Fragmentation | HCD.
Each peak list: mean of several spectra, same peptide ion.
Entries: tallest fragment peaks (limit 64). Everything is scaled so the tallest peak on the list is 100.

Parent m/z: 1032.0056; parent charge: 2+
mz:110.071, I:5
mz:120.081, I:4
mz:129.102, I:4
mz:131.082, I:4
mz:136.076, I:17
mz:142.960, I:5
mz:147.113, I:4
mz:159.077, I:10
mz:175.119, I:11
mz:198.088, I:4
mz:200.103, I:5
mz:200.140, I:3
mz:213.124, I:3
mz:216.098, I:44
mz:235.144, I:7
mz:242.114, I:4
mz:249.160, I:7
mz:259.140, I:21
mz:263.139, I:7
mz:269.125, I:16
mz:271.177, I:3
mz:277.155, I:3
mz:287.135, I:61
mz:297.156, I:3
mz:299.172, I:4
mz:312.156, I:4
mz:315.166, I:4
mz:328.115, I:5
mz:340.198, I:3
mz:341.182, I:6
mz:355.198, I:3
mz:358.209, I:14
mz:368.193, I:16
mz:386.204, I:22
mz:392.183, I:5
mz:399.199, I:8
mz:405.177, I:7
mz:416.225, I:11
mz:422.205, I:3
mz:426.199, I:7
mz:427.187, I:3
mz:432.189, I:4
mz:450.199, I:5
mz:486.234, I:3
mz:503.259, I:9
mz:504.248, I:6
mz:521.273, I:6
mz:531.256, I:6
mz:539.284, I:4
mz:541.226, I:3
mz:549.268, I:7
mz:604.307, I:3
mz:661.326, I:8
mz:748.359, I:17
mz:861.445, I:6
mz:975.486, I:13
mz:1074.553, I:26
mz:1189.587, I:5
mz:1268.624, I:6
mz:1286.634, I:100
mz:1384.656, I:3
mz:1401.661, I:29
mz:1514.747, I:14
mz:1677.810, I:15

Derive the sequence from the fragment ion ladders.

Converting the precursor at m/z 1032.0056 (2+) to neutral mass gives 2061.997 Da.

We read the y series from the C-terminus, starting from water plus a proton (19.018):
y1 175.119: +156.101 = R
y? 416.225: +241.106 = a gap, left open
y? 503.259: +87.034 = S
y? 604.307: +101.048 = T
y? 661.326: +57.019 = G
y? 748.359: +87.033 = S
y? 861.445: +113.086 = L/I
y? 975.486: +114.041 = N
y? 1074.553: +99.067 = V
y? 1189.587: +115.034 = D
y? 1286.634: +97.047 = P
y? 1401.661: +115.027 = D
y? 1514.747: +113.086 = L/I
y? 1677.810: +163.063 = Y
Beyond the last y ion, up to the whole peptide (MH+): 385.19 = a gap, left open

b fragments, read from the N-terminus, starting with one proton (1.007):
b2 159.077: +158.070 = perhaps A + S, or G + T (order unknown)
b3 216.098: +57.021 = G
b4 287.135: +71.037 = A
b5 386.204: +99.069 = V
b6 549.268: +163.064 = Y

From these steps alone: <gap 158.070>GAVYLDPDVNLSGTS<gap 241.106>R. L is written for L/I.

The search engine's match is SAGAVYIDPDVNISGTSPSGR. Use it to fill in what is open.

158.070 Da is SA, whose residues add up to 158.069.
241.106 Da is PSG, whose residues add up to 241.106.
Total: 2061.997 Da calculated, 2061.997 Da from the precursor.

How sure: secure
Fragment assignments: 1286.634 -> y13, 287.135 -> b4, 216.098 -> b3, 1401.661 -> y14, 1074.553 -> y11, 386.204 -> b5, 259.140 -> a4, 136.076 -> imm. Y, 748.359 -> y8, 269.125 -> b4-H2O, 368.193 -> b5-H2O, 1677.810 -> y16, 358.209 -> a5, 1514.747 -> y15, 975.486 -> y10, 416.225 -> y4, 175.119 -> y1, 159.077 -> b2, 503.259 -> y5, 399.199 -> y4-NH3, 661.326 -> y7, 263.139 -> internal VY, 549.268 -> b6, 426.199 -> internal PDVN, 235.144 -> internal VY-CO, 249.160 -> internal YI-CO, 531.256 -> b6-H2O, 861.445 -> y9, 521.273 -> a6, 1268.624 -> y13-H2O, 392.183 -> internal YID, 328.115 -> internal DPD, 200.103 -> internal AGA, 1189.587 -> y12, 312.156 -> internal PDV, 242.114 -> internal PSG, 315.166 -> internal NIS, 131.082 -> a2, 539.284 -> internal PDVNI, 299.172 -> internal AGAV, 198.088 -> b3-H2O, 297.156 -> internal NIS-H2O, 486.234 -> y5-NH3, 427.187 -> internal DPDV, 604.307 -> y6, 277.155 -> internal YI